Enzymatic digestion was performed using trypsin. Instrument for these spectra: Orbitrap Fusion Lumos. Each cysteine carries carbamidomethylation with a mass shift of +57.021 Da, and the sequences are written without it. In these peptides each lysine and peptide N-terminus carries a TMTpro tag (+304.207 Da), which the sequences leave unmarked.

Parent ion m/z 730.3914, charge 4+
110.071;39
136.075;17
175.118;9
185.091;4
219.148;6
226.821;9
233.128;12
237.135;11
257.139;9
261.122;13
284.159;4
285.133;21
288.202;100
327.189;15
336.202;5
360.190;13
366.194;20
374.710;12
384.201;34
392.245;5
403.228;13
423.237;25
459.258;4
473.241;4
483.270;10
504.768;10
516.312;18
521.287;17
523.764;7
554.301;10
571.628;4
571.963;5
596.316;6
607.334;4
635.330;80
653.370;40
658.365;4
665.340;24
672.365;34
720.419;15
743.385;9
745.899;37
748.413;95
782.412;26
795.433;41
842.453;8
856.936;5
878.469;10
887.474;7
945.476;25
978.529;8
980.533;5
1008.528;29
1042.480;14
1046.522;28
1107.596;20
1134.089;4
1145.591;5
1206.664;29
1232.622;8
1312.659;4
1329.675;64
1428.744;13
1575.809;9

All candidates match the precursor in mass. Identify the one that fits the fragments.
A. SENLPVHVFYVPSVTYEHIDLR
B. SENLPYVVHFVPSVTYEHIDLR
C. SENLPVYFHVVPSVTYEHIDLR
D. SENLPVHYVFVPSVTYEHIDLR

B fits best. b and y ions matched: 23 for A, 30 for B, 24 for C and 25 for D.

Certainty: confident, 99%
Peaks accounted for:
Imm-H: 110.071
Imm-Y: 136.075
y1: 175.118
PS internal: 185.091
PY-CO internal: 233.128
VH internal: 237.135
HF-CO internal: 257.139
PY internal: 261.122
VPS internal: 284.159
HF internal: 285.133
y2: 288.202
y5²⁺: 327.189
VVH internal: 336.202
PYV internal: 360.190
VHF internal: 384.201
b1: 392.245
y3: 403.228
PYVV internal: 459.258
y7²⁺: 473.241
VVHF internal: 483.270
y4: 516.312
b2: 521.287
y8²⁺: 523.764
y14³⁺: 571.628
y14³⁺ iso1: 571.963
PYVVH internal: 596.316
a3: 607.334
b3: 635.330
y5: 653.370
y11²⁺: 665.340
b9²⁺: 672.365
a4: 720.419
PYVVHF internal: 743.385
b10²⁺: 745.899
b4: 748.413
y6: 782.412
b11²⁺: 795.433
y14²⁺: 856.936
b13-H2O²⁺: 878.469
b13²⁺: 887.474
y7: 945.476
b15-H2O²⁺: 978.529
a6: 980.533
b6: 1008.528
y8: 1046.522
b7: 1107.596
y19-NH3²⁺: 1134.089
y9: 1145.591
b8: 1206.664
y10: 1232.622
y11-NH3: 1312.659
y11: 1329.675
y12: 1428.744
y13: 1575.809